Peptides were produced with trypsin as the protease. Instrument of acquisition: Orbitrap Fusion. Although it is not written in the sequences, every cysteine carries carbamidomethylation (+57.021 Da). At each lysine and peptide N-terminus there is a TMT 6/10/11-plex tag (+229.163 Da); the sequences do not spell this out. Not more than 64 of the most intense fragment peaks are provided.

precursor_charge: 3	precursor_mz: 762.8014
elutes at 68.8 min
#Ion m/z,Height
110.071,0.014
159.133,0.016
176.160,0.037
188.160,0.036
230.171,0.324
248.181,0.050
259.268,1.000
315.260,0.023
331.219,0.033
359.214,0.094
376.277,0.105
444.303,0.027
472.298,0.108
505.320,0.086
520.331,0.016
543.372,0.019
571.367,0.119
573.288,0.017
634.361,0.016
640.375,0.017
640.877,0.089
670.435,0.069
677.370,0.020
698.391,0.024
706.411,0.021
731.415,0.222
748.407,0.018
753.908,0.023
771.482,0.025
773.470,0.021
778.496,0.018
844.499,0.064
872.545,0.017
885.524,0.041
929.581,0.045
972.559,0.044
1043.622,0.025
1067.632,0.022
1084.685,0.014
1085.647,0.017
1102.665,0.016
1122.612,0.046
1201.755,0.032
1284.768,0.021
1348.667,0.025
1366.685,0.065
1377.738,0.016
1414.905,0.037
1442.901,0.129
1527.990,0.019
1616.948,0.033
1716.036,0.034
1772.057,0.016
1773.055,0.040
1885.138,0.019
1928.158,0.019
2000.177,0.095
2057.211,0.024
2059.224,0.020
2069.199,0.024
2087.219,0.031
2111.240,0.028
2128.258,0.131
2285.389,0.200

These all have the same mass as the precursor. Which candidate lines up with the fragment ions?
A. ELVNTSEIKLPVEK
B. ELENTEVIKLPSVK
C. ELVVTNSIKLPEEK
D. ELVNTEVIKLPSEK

ELVVTNSIKLPEEK (C).

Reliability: 99%
Assignments: 230.171 -> cleaved tag; 731.415 -> y4; 1442.901 -> b9; 571.367 -> b3; 472.298 -> b2; 376.277 -> y1; 359.214 -> b1; 505.320 -> y2; 670.435 -> b4; 844.499 -> y5; 972.559 -> b7; 885.524 -> b6; 1414.905 -> a9; 1716.036 -> y11; 331.219 -> a1; 1201.755 -> y6; 444.303 -> a2; 771.482 -> b5; 1067.632 -> b8-H2O; 543.372 -> a3; 778.496 -> b10++; 1085.647 -> b8; 634.361 -> y3